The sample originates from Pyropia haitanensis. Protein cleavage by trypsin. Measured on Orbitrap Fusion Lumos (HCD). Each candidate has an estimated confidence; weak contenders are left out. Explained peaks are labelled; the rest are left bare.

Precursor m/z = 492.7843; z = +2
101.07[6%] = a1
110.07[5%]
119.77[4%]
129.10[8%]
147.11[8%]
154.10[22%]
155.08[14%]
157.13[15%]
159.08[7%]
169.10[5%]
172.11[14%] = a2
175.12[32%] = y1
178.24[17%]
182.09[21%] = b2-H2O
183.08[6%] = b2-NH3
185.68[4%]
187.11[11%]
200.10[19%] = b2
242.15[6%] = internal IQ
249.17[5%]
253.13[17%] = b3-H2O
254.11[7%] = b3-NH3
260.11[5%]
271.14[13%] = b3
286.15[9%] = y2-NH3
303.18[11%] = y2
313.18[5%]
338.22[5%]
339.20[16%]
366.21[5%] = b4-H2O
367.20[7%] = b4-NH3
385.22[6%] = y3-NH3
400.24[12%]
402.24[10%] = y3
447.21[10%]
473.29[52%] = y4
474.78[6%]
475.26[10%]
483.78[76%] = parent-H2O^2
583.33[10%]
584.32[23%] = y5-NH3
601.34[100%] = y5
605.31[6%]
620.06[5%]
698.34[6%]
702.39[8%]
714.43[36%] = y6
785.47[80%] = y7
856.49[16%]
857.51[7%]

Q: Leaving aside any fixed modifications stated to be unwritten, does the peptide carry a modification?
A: No, there is none to report.

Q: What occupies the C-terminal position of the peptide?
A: That is arginine (R).

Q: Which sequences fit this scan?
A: QAAIQAVQR (confident, 99%)

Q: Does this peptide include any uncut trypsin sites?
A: No missed cleavages.

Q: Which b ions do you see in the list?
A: b2 and b3.

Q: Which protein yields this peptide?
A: Pyruvate dehydrogenase E1 component subunit alpha (odpA, M9PQP1), residues 238 to 246.

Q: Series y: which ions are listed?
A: y1, y2, y3, y4, y5, y6 and y7.